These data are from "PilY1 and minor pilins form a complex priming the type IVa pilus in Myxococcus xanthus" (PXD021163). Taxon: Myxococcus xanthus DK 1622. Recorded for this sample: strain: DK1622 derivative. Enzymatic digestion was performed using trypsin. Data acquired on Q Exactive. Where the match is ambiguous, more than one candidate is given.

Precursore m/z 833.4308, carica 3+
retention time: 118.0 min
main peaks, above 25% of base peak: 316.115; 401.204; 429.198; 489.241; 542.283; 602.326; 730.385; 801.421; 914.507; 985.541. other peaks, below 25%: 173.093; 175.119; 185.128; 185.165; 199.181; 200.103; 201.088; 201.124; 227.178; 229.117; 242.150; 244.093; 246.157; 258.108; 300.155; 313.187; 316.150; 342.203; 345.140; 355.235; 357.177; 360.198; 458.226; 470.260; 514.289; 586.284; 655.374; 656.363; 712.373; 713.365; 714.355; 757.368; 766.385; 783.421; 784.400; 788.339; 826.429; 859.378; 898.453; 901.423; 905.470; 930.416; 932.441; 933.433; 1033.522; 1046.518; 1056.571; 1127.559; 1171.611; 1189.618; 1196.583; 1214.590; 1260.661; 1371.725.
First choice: AEDLIIQDTGASLDAALAQLENAR
Probability: 99%
Calculated mass: 2497.2660 Da
Explained intensity: 82%
Bond coverage: 19 of 23
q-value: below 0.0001
Protein's organism: Myxococcus xanthus
Observed mass: 2497.271 Da
Fragment ions: 173.09 [a2+], 175.12 [y1+], 185.13 [int(AL)], 199.18 [int(LI-CO)], 200.10 [int(AQ)], 201.09 [b2+], 201.12 [int(SL)], 227.18 [int(LI)], 229.12 [int(DL)], 242.15 [int(IQ)], 244.09 [int(QD)], 246.16 [y2+], 258.11 [int(DAA)], 300.16 [int(LDA)], 313.19 [int(LAQ)], 316.12 [b3+], 316.15 [int(SLD)], 342.20 [int(DLI)], 345.14 [int(QDT)], 355.24 [int(IIQ)], 357.18 [int(IQD)], 360.20 [y3+], 401.20 [a4+], 429.20 [b4+], 458.23 [int(IQDT)], 470.26 [int(IIQD)], 489.24 [y4+], 514.29 [a5+], 542.28 [b5+], 602.33 [y5+], 712.37 [y6-H2O+], 713.37 [y6-NH3+], 730.39 [y6+], 783.42 [b7+], 784.40 [y7-NH3+], 801.42 [y7+], 898.45 [b8+], 914.51 [y8+], 985.54 [y9+], 1056.57 [y10+], 1127.56 [b11+], 1171.61 [y11+], 1196.58 [b12-H2O+], 1214.59 [b12+], 1371.73 [y13+]
Probably mixed in: VLDGAILVLC[Carbamidomethyl]SVAGVQSQSITVDR [z=3] - 905.47 [y8+], 1033.52 [y9+], 1189.62 [y11+], 1260.66 [y12+]